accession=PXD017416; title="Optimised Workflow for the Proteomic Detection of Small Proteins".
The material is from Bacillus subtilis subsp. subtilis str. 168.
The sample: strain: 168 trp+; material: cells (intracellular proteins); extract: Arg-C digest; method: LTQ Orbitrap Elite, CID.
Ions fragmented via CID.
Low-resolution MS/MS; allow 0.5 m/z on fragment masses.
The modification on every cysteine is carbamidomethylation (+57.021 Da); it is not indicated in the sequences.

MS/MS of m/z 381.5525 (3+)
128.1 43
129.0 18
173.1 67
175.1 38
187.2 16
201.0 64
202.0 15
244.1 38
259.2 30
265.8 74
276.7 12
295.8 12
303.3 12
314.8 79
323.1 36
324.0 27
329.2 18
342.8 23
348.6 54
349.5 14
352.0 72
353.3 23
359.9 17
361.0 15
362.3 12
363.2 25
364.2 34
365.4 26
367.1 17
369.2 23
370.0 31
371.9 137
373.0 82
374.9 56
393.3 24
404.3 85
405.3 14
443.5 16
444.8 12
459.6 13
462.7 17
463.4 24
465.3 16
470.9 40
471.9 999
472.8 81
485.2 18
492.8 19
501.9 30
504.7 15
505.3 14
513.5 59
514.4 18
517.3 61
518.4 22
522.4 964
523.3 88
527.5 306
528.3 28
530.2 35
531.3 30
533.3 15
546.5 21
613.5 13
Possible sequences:
#1 VTGNLKHFAR	99%
Modified residues: none | Share of listed intensity explained: 53% | Cleavages seen: 6 of 9
Fragment assignments:
128.1 43 none
129.0 18 none
173.1 67 a2
175.1 38 y1
187.2 16 none
201.0 64 b2
202.0 15 none
244.1 38 none
259.2 30 none
265.8 74 none
276.7 12 none
295.8 12 none
303.3 12 none
314.8 79 none
323.1 36 none
324.0 27 none
329.2 18 none
342.8 23 none
348.6 54 none
349.5 14 none
352.0 72 none
353.3 23 none
359.9 17 none
361.0 15 none
362.3 12 none
363.2 25 none
364.2 34 none
365.4 26 none
367.1 17 none
369.2 23 none
370.0 31 none
371.9 137 b4
373.0 82 none
374.9 56 none
393.3 24 y3
404.3 85 none
405.3 14 none
443.5 16 none
444.8 12 none
459.6 13 none
462.7 17 none
463.4 24 none
465.3 16 none
470.9 40 none
471.9 999 y8++
472.8 81 none
485.2 18 none
492.8 19 none
501.9 30 none
504.7 15 none
505.3 14 none
513.5 59 none
514.4 18 none
517.3 61 none
518.4 22 none
522.4 964 y9++
523.3 88 none
527.5 306 none
528.3 28 none
530.2 35 y4
531.3 30 none
533.3 15 none
546.5 21 none
613.5 13 none